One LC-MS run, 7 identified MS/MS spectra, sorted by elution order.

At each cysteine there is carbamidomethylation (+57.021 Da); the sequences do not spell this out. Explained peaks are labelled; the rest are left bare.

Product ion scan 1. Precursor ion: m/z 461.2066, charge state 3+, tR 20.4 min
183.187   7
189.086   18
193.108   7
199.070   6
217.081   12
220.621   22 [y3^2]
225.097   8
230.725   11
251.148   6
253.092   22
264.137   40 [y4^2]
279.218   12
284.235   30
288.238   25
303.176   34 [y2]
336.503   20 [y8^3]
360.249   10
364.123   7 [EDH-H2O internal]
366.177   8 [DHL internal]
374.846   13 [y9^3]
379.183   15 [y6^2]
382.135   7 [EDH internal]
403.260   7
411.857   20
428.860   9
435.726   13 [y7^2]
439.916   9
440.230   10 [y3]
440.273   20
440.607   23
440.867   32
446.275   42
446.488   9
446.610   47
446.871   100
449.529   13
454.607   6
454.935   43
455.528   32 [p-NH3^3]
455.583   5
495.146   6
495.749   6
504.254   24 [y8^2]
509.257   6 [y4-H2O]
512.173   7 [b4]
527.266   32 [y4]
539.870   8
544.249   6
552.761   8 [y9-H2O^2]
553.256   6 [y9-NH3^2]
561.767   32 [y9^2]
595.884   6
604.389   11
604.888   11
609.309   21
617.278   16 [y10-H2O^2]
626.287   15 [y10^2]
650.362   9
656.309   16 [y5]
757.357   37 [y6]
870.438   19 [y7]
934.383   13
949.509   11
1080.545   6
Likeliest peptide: [Carbamyl]-SEDHLTESHQR
Confidence: near certain
Modified residues: carbamylation on the N-terminus
Organism: Homo sapiens
Observed mass: 1380.598 Da

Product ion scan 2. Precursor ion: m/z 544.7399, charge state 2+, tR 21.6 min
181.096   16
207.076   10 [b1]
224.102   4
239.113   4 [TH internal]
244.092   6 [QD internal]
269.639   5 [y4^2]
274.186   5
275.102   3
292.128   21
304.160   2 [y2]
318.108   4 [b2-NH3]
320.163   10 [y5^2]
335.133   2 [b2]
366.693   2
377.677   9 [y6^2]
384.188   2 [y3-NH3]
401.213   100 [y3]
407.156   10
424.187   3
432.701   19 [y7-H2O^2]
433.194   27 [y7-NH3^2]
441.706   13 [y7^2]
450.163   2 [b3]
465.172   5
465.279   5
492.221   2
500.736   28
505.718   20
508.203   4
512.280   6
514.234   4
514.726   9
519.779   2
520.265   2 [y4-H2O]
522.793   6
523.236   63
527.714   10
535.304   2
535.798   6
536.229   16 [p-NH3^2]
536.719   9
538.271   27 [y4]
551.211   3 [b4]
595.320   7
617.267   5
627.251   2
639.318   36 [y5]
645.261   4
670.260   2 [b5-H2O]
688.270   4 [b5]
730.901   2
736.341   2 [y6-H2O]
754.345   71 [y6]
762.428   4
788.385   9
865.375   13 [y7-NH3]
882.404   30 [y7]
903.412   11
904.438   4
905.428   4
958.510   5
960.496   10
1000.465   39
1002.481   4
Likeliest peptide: [Carbamyl]-YQDTHPER
Confidence: near certain
Modified residues: carbamylation on the N-terminus
Organism: Homo sapiens
Observed mass: 1087.465 Da

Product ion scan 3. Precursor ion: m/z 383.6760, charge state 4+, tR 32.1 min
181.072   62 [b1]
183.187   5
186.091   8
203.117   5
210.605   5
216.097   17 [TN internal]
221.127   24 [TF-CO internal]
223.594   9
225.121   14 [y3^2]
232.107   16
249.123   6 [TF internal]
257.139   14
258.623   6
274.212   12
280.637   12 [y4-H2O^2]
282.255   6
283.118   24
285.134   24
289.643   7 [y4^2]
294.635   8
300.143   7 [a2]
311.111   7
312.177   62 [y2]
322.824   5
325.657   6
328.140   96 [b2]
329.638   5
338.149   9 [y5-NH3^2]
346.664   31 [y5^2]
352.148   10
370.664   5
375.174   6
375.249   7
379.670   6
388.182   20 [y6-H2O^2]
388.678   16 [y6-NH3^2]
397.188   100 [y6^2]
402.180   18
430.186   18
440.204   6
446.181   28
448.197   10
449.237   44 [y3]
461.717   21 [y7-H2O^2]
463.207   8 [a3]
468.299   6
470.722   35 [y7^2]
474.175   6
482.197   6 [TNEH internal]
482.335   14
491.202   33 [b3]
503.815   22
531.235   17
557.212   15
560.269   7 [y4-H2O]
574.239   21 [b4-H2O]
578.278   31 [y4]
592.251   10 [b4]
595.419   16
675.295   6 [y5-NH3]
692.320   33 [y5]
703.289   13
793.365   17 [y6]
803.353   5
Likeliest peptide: [Carbamyl]-HFYTFTNEHHR
Confidence: near certain
Modified residues: carbamylation on the N-terminus
Organism: Homo sapiens
Observed mass: 1530.675 Da

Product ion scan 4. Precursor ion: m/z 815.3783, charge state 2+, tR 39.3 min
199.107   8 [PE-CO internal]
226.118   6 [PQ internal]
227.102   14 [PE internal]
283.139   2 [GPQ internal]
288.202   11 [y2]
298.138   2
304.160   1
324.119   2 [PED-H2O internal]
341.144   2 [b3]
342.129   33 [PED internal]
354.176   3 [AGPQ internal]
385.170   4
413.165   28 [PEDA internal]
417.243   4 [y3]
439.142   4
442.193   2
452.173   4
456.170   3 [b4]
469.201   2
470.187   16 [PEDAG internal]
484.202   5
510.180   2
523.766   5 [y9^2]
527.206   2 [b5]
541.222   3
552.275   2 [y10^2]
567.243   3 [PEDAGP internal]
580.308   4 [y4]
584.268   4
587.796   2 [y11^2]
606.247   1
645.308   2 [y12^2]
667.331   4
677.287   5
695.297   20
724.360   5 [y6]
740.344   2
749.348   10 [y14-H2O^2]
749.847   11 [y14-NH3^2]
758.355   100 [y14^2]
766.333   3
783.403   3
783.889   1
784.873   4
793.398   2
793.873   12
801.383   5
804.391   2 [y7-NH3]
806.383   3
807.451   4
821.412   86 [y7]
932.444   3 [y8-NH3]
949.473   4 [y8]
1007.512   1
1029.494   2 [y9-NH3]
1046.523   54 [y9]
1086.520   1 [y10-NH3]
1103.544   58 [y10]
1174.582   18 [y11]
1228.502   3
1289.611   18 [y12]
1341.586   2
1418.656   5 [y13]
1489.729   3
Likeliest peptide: [Carbamyl]-APEDAGPQPGSYEIR
Confidence: near certain
Modified residues: carbamylation on the N-terminus
Organism: Homo sapiens
Observed mass: 1628.742 Da

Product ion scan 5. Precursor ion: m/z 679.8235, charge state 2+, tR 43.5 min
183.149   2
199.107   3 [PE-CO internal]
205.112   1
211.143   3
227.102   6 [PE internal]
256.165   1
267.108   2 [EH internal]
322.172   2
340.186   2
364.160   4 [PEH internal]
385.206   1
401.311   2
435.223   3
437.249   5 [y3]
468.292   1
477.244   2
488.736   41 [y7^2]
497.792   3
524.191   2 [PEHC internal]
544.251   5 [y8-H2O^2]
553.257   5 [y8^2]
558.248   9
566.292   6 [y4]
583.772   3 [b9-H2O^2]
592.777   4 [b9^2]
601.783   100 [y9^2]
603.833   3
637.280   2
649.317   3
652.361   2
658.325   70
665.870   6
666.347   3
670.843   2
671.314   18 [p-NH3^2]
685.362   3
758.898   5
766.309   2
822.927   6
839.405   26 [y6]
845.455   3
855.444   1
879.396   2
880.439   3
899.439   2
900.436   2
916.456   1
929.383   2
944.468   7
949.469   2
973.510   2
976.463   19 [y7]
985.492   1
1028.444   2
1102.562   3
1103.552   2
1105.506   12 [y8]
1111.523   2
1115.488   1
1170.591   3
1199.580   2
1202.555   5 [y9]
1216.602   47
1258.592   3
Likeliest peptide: [Carbamyl]-LPEHCIEYVR
Confidence: very likely
Modified residues: carbamylation on the N-terminus
Organism: Homo sapiens
Observed mass: 1357.632 Da

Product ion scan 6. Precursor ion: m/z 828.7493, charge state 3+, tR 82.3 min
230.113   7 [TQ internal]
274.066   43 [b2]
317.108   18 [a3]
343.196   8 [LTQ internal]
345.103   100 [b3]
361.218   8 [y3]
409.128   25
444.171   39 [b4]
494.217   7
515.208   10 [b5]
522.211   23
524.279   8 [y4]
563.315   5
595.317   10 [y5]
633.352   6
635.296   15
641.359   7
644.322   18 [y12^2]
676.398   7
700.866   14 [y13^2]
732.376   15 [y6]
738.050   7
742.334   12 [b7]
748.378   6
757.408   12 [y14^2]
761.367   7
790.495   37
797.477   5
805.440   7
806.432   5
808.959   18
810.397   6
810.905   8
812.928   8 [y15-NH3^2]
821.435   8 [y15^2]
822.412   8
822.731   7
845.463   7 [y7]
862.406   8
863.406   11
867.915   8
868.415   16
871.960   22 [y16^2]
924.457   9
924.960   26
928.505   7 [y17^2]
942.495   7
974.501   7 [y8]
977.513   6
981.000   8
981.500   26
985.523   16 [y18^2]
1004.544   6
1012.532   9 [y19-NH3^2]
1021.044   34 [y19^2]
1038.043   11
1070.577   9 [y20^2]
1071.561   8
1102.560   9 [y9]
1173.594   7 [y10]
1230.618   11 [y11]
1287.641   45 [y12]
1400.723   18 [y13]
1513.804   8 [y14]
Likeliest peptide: [Carbamyl]-DDAVANLTQLIGGAQELHAYSVR
Confidence: near certain
Modified residues: carbamylation on the N-terminus
Organism: Homo sapiens
Observed mass: 2483.226 Da

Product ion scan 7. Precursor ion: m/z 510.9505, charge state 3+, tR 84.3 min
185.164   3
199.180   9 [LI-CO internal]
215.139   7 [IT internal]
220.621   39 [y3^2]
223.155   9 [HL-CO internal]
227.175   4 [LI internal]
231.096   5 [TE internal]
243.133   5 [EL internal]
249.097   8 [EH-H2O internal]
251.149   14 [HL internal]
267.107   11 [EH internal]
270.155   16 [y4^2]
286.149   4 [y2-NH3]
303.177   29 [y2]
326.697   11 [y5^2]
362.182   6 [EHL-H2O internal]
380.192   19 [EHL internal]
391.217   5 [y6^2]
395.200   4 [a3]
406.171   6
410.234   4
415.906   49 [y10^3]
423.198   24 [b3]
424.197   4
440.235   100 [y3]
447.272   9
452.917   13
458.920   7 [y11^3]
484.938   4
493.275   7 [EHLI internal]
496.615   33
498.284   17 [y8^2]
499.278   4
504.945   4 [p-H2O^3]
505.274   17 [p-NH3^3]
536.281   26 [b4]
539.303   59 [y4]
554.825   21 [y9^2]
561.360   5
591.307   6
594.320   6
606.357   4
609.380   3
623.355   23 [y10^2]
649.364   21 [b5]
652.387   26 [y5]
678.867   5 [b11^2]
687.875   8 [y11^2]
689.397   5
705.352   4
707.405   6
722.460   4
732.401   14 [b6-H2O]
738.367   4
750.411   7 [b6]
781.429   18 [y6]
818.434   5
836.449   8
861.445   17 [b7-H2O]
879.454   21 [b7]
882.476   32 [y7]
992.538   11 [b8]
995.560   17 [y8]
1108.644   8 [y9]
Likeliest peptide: [Carbamyl]-LEHLITELVHQR
Confidence: near certain
Modified residues: carbamylation on the N-terminus
Organism: Homo sapiens
Observed mass: 1529.830 Da

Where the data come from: The origin of the sample is Homo sapiens. The sample: strain: BT-474; material: cultured breast cancer cells; extract: full proteome, hydrophilic strong anion exchange fractionation; fraction: 14. The peptides result from digestion with trypsin. The method of fragmentation was HCD.